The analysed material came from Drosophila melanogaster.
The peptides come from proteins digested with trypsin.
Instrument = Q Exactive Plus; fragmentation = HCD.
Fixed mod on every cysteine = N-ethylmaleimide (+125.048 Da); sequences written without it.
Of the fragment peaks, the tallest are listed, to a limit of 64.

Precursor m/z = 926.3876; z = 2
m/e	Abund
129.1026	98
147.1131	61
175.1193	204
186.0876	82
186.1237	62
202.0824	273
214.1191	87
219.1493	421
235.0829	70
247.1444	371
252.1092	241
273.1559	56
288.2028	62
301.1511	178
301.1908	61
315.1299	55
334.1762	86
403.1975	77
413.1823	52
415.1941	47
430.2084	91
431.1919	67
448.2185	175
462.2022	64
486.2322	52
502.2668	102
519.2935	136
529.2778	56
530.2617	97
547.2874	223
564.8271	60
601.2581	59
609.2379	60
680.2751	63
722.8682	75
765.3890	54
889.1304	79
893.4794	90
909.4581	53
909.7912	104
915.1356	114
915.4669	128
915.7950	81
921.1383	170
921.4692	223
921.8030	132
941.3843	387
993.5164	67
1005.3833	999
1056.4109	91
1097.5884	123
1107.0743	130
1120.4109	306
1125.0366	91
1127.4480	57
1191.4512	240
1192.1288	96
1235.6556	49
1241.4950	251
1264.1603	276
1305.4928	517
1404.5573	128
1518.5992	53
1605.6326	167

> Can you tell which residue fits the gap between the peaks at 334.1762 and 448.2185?
Observed difference: 114.0423. Matching residue: asparagine (N). Residue mass: 114.0429.

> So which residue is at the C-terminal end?
Lysine (K)

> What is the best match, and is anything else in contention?
FVSNVNADPCAM[Oxidation]CSK
ID confidence: 0.99

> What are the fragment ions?
m/z 1005.3833: y7
m/z 1305.4928: y10
m/z 219.1493: a2
m/z 941.3843: y7-CH4SO
m/z 247.1444: b2
m/z 1120.4109: y8
m/z 202.0824: internal SN
m/z 1241.4950: y10-CH4SO
m/z 1191.4512: y9
m/z 547.2874: b5
m/z 301.1511: internal VSN
m/z 448.2185: b4
m/z 1605.6326: y13
m/z 519.2935: a5
m/z 1404.5573: y11
m/z 129.1026: y1-H2O
m/z 530.2617: b5-NH3
m/z 430.2084: b4-H2O
m/z 1056.4109: y8-CH4SO
m/z 214.1191: internal NV
m/z 334.1762: b3
m/z 186.0876: internal NA
m/z 431.1919: b4-NH3
m/z 462.2022: y3
m/z 680.2751: y5
m/z 186.1237: internal NV-CO
m/z 147.1131: y1
m/z 609.2379: y4
m/z 1127.4480: y9-CH4SO
m/z 529.2778: b5-H2O
m/z 1518.5992: y12
m/z 415.1941: internal SNVN

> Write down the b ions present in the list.
b2, b3, b4 and b5.